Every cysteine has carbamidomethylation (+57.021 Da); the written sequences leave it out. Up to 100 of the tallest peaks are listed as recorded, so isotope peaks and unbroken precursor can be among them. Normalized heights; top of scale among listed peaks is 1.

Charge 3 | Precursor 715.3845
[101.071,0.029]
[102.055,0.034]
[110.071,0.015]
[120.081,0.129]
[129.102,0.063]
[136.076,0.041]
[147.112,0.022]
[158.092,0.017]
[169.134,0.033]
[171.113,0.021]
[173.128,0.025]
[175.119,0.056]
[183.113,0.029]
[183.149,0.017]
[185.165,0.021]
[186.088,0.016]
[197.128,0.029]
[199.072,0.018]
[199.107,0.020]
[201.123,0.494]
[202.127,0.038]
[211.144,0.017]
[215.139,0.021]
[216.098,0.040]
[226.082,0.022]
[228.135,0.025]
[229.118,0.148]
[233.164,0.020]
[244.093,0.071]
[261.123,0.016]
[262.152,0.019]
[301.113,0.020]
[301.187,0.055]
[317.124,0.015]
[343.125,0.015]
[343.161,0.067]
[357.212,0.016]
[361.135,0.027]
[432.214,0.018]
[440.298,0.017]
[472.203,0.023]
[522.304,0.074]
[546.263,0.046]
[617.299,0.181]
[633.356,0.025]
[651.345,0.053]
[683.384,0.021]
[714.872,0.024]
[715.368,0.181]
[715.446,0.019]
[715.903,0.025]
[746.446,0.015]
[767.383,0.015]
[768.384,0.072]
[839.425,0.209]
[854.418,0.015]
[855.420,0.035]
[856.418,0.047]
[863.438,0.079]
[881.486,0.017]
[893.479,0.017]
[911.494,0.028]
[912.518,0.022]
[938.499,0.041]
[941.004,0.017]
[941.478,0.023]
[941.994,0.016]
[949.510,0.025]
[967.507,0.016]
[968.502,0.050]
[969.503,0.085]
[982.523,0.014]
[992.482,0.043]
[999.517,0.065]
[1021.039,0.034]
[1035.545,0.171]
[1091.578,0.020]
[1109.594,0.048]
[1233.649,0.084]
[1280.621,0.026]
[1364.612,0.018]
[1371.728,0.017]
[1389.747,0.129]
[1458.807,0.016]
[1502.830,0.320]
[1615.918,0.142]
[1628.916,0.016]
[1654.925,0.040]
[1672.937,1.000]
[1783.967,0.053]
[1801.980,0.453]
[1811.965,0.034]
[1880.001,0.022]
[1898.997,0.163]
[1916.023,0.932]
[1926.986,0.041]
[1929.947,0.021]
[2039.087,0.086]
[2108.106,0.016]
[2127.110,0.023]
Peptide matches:
#1 DLNEGLLRPTPVSTEFLSR 99%
PTMs: none
Chemical formula: C94H154N26O31
Error: +2.0 ppm
Share of listed intensity explained: 73%
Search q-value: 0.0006
Peak labels: Imm-E = 102.055 | Imm-F = 120.081 | y1-NH3 = 158.092 | int PV-CO = 169.134 | int GL = 171.113 | y1 = 175.119 | int PV = 197.128 | int PT = 199.107 | a2 = 201.123 | a2 M+1 = 202.127 | int NE-CO = 216.098 | int NE-H2O = 226.082 | int LN = 228.135 | b2 = 229.118 | int NE = 244.093 | y2 = 262.152 | int NEG = 301.113 | b3 = 343.161 | int GLLR = 440.298 | b4 = 472.203 | y4 = 522.304 | y5 = 651.345 | y7 = 839.425 | b8-H2O = 893.479 | b8 = 911.494 | y8 = 938.499 | b17^2+ = 941.994 | y17-H2O^2+ = 949.510 | y9 = 1035.545 | b10-H2O = 1091.578 | b10 = 1109.594 | y11 = 1233.649 | y12-H2O = 1371.728 | y12 = 1389.747 | y13 = 1502.830 | y14 = 1615.918 | y15-H2O = 1654.925 | y15 = 1672.937 | y16-H2O = 1783.967 | y16 = 1801.980 | y17-NH3 = 1898.997 | y17 = 1916.023

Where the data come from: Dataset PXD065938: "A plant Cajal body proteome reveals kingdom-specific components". organism=Nicotiana benthamiana. The sample: material: leaf nuclear fractions and isolated Cajal bodies; extract: fluorescence-activated sorted nuclei and particles, crosslink reversed; method: label-free, Orbitrap Exploris 480, top20 HCD; pooled peak list. Enzymatic digestion was performed using trypsin. The software merged each recognised isotope cluster into one peak at charge 1.